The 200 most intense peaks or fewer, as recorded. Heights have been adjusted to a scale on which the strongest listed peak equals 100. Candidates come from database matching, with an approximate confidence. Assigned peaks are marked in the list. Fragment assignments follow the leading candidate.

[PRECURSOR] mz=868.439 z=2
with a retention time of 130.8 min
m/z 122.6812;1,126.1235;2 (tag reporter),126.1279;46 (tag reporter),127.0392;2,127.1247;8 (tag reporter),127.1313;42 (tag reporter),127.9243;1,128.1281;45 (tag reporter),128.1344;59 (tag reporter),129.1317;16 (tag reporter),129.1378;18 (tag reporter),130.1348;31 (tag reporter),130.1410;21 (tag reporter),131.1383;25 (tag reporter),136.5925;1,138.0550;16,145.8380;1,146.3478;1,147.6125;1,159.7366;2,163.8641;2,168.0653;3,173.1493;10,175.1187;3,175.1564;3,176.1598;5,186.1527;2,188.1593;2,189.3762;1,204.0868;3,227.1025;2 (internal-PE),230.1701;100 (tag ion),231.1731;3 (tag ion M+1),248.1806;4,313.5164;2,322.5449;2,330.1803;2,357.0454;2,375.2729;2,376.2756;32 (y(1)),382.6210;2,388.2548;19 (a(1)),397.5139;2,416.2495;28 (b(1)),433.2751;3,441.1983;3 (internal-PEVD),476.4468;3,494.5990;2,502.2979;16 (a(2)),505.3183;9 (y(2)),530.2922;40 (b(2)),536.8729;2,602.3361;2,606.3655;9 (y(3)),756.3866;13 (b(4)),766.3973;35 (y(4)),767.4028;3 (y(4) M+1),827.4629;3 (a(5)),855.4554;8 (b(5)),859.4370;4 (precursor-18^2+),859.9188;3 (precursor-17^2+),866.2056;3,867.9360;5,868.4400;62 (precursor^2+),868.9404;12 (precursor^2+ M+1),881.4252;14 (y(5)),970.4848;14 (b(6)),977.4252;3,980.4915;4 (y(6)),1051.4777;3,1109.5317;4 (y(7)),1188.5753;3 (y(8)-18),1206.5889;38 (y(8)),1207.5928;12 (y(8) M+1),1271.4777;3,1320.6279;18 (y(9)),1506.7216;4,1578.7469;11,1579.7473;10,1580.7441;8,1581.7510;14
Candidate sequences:
#1 [+229.1629]-WNPEVDC[+57.0215]TEK[+229.1629] (almost certain)
Elemental formula: C70[13C]8H120N16[15N]2O24S
Protein: Complement factor H-related protein 5 (CFHR5, Q9BXR6)
Observed mass: 1734.863 Da

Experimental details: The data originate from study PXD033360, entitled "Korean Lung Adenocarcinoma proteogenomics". Organism(s): Homo sapiens. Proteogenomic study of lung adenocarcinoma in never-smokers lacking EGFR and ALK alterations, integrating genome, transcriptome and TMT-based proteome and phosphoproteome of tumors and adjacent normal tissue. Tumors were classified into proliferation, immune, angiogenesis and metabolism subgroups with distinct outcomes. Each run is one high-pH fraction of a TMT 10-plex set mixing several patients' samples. The sample: material: lung tissue; clinical group: never-smoker lung adenocarcinoma without EGFR or ALK alteration; extract: tryptic peptides, high-pH reversed-phase fraction, global proteome; fraction: 7. The digest was prepared with trypsin. Setup: Q Exactive, HCD.